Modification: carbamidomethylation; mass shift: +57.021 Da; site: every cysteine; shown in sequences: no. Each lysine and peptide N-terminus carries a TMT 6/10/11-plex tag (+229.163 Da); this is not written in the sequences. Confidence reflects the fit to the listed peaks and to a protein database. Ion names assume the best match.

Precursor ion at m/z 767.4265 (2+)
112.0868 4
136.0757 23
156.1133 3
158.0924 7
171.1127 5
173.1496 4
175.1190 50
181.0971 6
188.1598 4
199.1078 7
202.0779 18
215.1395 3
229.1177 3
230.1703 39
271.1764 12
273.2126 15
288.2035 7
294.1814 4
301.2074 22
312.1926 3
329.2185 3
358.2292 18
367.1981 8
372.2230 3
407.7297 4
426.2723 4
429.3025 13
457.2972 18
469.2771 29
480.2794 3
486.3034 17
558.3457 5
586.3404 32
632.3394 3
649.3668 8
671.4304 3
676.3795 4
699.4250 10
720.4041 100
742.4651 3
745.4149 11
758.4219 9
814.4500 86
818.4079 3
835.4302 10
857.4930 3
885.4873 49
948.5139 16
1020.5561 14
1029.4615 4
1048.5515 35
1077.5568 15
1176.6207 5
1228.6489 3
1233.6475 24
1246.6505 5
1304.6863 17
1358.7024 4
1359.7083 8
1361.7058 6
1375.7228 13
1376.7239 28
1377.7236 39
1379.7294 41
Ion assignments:
ion	m/z
y1 +R	175.1190
y2 +L	288.2035
y4 +PT	486.3034
y5 +Y	649.3668
y6 +A	720.4041
y7 +D	835.4302
y8 +L	948.5139
y9 +E	1077.5568
y10 +V	1176.6207
y11 +G	1233.6475
b1 +A	301.2074
b2 +G	358.2292
b3 +V	457.2972
b4 +E	586.3404
b5 +L	699.4250
b6 +D	814.4500
b7 +A	885.4873
b8 +Y	1048.5515
b10 +PT	1246.6505
y1-NH3	158.0924
y2-NH3	271.1764
y3-NH3	372.2230
y4-NH3	469.2771
y5-NH3	632.3394
y7-NH3	818.4079
b10-H2O	1228.6489
a1	273.2126
a3	429.3025
a4	558.3457
a5	671.4304
a7	857.4930
a8	1020.5561
prec-H2O^2	758.4219
PT-CO internal	171.1127
PT-H2O internal	181.0971
PT internal	199.1078
TL internal	215.1395
VE internal	229.1177
PTL-H2O internal	294.1814
PTL internal	312.1926
immonium R-NH3	112.0868
immonium Y	136.0757
cleaved tag	230.1703
ID: AGVELDAYPTLR
Assignment confidence: 99%
Other candidates: none in contention
Modified residues: only the fixed ones | Chemical formula: C66[13C]4H113N16[15N]O21 | Monoisotopic mass: 1532.8401 Da | Intensity explained: 77% | Backbone bonds with an ion: 10 of 11 | Observed mass: 1532.838 Da | Order not fixed by the main ion series: P9-T10

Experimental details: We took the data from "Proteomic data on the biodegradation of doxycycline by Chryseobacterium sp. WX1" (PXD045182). The biological source of the sample is Chryseobacterium sp. P567. The sample: strain: WX1; material: cells; time: 24 h; medium: doxycycline degradation medium. Proteolytic enzyme: trypsin. The fragmentation method was HCD, and the measurements were made on Orbitrap Exploris 480.